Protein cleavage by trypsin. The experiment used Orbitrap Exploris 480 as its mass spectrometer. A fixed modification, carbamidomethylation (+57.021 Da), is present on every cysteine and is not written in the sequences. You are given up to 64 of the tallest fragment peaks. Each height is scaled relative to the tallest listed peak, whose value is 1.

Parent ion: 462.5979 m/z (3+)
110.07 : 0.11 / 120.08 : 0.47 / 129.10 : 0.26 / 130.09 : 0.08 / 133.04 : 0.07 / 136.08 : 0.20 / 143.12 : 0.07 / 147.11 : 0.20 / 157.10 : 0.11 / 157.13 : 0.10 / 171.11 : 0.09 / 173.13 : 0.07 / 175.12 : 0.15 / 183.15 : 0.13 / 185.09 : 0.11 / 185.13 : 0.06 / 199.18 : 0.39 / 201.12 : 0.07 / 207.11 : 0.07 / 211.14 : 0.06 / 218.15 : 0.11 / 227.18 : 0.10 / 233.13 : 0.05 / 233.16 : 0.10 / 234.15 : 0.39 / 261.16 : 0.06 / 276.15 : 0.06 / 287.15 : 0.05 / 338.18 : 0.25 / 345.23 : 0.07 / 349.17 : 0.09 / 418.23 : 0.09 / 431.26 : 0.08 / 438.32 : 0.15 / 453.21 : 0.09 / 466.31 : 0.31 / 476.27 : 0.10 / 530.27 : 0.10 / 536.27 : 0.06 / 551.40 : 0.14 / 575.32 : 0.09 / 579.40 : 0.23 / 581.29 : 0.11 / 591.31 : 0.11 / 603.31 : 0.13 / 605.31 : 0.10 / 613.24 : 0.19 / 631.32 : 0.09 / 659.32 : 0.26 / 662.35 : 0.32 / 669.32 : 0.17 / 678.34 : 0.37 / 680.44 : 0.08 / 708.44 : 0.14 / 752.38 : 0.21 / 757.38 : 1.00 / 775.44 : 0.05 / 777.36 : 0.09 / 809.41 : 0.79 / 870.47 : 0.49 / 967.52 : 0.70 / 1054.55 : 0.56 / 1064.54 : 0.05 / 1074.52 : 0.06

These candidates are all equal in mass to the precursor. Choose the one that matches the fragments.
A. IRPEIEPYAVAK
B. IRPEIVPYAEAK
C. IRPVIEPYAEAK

Best fit: C
Matched fragment ions of the b and y series: 3 for A, 6 for B and 8 for C.

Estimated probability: 0.99
Peaks accounted for: y6 (678.34), b4 (466.31), y1-H2O (129.10), b5 (579.40), y1 (147.11), Imm-Y (136.08), b3-H2O++ (175.12), a4 (438.32), b6 (708.44), a5 (551.40), y2 (218.15), y5 (581.29), b8-NH3++ (476.27), y4 (418.23), y1-NH3 (130.09), a6 (680.44), y2-NH3 (201.12)